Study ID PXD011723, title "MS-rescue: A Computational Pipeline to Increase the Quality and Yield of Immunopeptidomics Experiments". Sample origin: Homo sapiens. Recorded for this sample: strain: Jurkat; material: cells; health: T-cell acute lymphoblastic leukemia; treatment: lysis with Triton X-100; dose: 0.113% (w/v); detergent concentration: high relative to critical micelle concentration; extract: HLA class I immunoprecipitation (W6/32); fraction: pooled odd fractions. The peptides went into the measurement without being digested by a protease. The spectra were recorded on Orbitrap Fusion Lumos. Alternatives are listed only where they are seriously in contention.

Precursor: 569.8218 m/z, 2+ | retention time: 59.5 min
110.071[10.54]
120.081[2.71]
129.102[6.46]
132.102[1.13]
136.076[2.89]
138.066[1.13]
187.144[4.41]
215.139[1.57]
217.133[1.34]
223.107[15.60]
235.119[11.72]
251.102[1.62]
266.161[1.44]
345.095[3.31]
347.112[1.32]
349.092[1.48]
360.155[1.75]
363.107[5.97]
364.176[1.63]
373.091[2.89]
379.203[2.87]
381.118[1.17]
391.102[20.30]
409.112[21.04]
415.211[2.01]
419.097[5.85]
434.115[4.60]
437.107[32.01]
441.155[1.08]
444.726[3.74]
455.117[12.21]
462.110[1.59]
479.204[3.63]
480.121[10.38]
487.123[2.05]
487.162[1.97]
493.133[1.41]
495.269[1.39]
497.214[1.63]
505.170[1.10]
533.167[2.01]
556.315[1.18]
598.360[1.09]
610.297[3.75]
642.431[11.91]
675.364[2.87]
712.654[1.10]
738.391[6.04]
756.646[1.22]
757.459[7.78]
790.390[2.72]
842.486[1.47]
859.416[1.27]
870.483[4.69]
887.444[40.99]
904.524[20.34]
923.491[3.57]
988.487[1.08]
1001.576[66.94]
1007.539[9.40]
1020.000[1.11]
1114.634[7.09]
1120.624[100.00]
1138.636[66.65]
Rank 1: HPFDQRIIL
Match probability: 0.99
Intensity explained: 38% | From protein: Bromodomain and WD repeat-containing protein 3 (BRWD3, Q6RI45) | Organism: Homo sapiens | Observed mass: 1137.629 Da | Order not shown by the fragments: Q5-I8
Assignments:
1001.576: y8
1138.636: parent
904.524: y7
642.431: y5
235.119: b2
110.071: Imm-H
1007.539: b8
757.459: y6
479.204: b4-H2O
120.081: Imm-F
360.155: internal PFD
497.214: b4
364.176: b3-H2O
495.269: b8-H2O^2
132.102: y1
Probable co-eluting peptide: SYPDFLHKM (2+), giving b2 251.102, y3 415.211, y5 675.364, y6 790.390, y7 887.444, b8 988.487